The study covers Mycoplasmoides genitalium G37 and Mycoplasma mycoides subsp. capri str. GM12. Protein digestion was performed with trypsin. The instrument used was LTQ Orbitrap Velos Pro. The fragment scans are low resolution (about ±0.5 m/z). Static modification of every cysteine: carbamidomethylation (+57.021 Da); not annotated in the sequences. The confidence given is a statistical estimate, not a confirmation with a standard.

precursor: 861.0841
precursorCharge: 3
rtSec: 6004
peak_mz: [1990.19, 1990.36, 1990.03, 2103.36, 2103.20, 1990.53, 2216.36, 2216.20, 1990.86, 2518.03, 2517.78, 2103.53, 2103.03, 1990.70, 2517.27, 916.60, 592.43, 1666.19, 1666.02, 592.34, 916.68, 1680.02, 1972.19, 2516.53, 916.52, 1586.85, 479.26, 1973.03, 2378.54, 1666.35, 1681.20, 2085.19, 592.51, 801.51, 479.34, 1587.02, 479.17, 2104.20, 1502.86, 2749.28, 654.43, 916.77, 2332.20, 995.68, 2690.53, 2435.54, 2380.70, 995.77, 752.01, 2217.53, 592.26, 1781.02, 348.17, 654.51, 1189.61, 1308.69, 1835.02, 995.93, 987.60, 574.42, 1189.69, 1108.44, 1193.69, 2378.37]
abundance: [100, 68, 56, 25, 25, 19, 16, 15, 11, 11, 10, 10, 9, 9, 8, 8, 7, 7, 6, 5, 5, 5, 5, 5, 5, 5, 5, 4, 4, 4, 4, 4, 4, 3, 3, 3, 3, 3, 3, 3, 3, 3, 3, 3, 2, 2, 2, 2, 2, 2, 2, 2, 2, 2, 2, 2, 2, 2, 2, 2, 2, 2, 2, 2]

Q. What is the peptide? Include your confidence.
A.
1) DSYLLPVLKDEDNYDFSYSGLK: high

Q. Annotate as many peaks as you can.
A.
  479.26 b4
  592.43 b5
  654.43 y6
  752.01 b13++
  801.51 y7
  916.60 y8
  995.68 y17++
  1193.69 y10
  1308.69 y11
  1502.86 b13
  1666.19 b14
  1781.02 b15
  1972.19 y17-H2O
  1990.19 y17
  2085.19 y18-H2O
  2103.36 y18
  2216.36 y19
  2217.53 y19 isotope

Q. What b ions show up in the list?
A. b4, b5, b13, b14 and b15.